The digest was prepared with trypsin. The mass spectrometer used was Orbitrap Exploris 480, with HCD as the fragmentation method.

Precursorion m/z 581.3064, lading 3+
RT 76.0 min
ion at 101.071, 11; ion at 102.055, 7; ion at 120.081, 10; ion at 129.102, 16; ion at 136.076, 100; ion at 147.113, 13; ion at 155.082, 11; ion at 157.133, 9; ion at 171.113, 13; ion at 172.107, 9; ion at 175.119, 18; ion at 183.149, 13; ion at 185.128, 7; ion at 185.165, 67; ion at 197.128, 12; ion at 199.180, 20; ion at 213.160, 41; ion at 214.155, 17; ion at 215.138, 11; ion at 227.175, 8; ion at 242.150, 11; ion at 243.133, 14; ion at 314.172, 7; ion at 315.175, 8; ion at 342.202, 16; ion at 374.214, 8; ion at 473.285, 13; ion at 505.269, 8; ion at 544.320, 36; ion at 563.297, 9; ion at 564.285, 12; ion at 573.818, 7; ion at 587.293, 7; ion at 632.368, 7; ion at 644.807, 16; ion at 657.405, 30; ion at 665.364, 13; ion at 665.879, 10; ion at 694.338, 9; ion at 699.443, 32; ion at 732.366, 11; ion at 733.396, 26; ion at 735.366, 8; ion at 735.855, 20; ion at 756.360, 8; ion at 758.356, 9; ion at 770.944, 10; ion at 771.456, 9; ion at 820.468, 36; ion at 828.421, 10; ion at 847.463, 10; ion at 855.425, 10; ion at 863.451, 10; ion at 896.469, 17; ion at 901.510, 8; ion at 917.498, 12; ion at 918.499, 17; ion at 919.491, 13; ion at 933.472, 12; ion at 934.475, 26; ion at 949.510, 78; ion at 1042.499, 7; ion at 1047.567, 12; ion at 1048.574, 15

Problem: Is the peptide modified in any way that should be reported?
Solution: Negative.

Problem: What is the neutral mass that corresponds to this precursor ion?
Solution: Subtract 1.00728 from the m/z and multiply the result by 3: 1740.897 Da.

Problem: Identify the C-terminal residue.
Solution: Lysine, symbol K.

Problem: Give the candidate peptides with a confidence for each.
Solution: QILVDGGYYTEDKLK
Certainty: 0.99

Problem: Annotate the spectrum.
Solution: 101.071 (a1), 102.055 (Imm-E), 129.102 (y1-H2O), 136.076 (Imm-Y), 147.113 (y1), 214.155 (a2), 242.150 (b2), 587.293 (y10²⁺), 632.368 (y5), 644.807 (y11²⁺), 665.364 (b7-H2O), 694.338 (y12²⁺), 828.421 (b8-H2O), 896.469 (y7), 1042.499 (y8-NH3)
Probably mixed in: IVEYLAVQAR, charge 2, m/z 581.33; its peaks: 175.119 (y1), 213.160 (b2), 342.202 (b3), 374.214 (y3), 473.285 (y4), 505.269 (b4), 544.320 (y5), 657.405 (y6), 820.468 (y7), 949.510 (y8), 1048.574 (y9)